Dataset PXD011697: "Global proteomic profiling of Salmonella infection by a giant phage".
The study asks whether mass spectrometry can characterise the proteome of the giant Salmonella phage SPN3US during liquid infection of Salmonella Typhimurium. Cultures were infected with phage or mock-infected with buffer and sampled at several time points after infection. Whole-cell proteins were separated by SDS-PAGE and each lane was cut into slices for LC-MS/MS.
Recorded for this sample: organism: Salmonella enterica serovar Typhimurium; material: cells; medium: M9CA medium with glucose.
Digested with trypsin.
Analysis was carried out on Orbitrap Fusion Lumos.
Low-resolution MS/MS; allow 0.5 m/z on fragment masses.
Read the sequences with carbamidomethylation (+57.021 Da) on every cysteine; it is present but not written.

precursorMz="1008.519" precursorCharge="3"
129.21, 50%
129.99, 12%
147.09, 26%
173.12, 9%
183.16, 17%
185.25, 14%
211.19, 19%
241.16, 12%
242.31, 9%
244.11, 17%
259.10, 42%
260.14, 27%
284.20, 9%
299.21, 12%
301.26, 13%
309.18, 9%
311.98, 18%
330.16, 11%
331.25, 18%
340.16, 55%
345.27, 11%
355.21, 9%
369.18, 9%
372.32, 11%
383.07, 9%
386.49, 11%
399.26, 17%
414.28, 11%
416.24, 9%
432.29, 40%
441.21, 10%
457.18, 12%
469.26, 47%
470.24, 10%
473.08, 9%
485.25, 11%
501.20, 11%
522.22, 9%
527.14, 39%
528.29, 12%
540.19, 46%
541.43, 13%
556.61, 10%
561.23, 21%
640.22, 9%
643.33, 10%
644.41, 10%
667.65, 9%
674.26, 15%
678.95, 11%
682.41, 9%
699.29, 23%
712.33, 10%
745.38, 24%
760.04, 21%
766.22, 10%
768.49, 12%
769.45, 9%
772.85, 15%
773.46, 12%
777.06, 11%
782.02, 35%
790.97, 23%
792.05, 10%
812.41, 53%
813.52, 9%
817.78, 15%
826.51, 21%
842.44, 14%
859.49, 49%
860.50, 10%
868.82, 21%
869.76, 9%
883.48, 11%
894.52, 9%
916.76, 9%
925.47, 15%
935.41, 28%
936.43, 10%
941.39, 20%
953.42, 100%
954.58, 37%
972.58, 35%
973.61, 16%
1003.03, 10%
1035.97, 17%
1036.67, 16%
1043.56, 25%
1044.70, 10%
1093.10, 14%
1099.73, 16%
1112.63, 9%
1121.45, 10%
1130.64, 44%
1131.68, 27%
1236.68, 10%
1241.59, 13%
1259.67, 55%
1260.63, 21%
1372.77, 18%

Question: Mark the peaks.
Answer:
147.09 → y1
260.14 → y2
331.25 → y3
432.29 → y4
674.26 → y6
745.38 → y7
859.49 → y8
972.58 → y9
1043.56 → y10
1130.64 → y11
1259.67 → y12
1372.77 → y13
772.85 → y15^2+
894.52 → y17^2+
1035.97 → y20^2+
211.19 → b2
340.16 → b3
469.26 → b4
540.19 → b5
712.33 → b7
953.42 → b9
1121.45 → b11
790.97 → b15^2+
826.51 → b16^2+
414.28 → y4-H2O
842.44 → y8-NH3
1112.63 → y11-H2O
935.41 → b9-H2O
782.02 → b15-H2O^2+
183.16 → a2
441.21 → a4
925.47 → a9
561.23 → y5 or b11^2+
470.24 → b4 isotope
860.50 → y8 isotope
954.58 → b9 isotope
973.61 → y9 isotope
1044.70 → y10 isotope
1131.68 → y11 isotope
1260.63 → y12 isotope

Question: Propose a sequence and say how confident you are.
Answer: [Gln->pyro-Glu]-QVEEAGDKLPADDKTAIESALNALETALK
Certainty: firm, 99%

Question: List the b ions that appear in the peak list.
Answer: b2, b3, b4, b5, b7, b9, b11, b15 and b16.

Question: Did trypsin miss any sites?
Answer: Missed cleavage count: 2; located after K8 and K14.

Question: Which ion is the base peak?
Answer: Ion: b9. m/z: 953.42. Corresponds to the first 9 residues (QVEEAGDKL), charge 1+.

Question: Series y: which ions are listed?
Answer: y1, y2, y3, y4, y6, y7, y8, y9, y10, y11, y12, y13, y15, y17 and y20.